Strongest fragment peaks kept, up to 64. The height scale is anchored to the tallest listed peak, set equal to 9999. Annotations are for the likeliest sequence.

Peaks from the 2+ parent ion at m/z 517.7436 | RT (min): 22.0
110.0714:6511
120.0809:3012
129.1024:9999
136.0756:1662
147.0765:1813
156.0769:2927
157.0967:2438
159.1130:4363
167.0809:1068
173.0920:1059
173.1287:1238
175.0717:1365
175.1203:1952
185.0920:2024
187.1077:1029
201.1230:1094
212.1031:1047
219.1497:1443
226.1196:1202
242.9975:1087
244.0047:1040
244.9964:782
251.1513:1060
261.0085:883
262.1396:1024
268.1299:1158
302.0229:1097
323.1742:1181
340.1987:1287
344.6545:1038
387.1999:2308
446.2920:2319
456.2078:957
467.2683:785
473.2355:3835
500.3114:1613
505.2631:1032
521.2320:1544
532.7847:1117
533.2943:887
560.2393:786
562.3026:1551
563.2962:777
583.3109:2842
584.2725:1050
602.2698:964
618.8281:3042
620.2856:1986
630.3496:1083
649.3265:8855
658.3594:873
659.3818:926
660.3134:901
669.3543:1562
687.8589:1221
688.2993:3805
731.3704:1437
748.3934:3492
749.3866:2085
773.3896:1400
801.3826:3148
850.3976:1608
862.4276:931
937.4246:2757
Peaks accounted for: 473.2355 (y_4) | 120.0809 (immonium F) | 937.4246 (y_8) | 157.0967 (a_2) | 185.0920 (b_2) | 850.3976 (y_7) | 268.1299 (b_3-H2O) | 167.0809 (b_2-H2O) | 584.2725 (y_5-H2O) | 262.1396 (y_2) | 456.2078 (y_4-NH3)
Candidate sequences:
1. PSTFEPNKD, 99%
Modified residues: none | Chemical formula: C45H67N11O17 | Theoretical neutral mass: 1033.4716 Da | Explained intensity: 17% | Bonds covered: 4 of 8 | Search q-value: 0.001 | Source protein: Calpain-2 catalytic subunit (CAPN2, P17655) | Location: 486-494

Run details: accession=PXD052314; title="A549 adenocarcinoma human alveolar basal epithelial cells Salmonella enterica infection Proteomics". Species in the dataset: Escherichia coli and Homo sapiens. Conditions of this sample: strain: A549; material: cells. No protease digestion was performed before the peptides were measured. Spectra from Orbitrap Exploris 480, fragmentation method HCD.